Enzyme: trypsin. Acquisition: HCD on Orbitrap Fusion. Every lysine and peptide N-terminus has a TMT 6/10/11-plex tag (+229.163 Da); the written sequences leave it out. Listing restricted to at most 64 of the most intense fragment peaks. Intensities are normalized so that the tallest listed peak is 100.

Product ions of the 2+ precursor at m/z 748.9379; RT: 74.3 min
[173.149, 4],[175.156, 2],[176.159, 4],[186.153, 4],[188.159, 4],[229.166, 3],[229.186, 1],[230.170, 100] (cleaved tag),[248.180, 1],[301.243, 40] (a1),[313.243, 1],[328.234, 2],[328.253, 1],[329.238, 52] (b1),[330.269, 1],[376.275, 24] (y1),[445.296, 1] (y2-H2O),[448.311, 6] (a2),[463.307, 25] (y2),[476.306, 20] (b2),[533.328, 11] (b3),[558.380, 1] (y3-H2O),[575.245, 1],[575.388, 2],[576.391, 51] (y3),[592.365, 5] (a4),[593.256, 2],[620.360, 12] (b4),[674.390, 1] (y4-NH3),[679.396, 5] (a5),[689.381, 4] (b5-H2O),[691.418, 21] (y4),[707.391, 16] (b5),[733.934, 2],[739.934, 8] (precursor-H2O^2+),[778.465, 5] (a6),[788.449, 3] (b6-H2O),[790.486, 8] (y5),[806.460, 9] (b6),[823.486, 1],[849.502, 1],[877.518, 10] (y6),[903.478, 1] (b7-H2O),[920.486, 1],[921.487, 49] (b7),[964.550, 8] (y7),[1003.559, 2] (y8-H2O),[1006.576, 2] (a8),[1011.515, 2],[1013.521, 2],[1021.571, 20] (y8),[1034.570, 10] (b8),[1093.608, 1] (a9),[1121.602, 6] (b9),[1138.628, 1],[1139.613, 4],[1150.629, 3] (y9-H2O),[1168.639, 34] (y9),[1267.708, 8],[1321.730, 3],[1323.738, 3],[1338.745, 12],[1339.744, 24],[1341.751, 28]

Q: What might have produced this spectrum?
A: {"VFGSSVDLSK": "near certain, 99%"}

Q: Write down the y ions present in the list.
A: y1, y2, y3, y4, y5, y6, y7, y8 and y9.

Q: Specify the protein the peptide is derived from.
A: RH59310p (spidey, Q9W3N1), residues 41 to 50.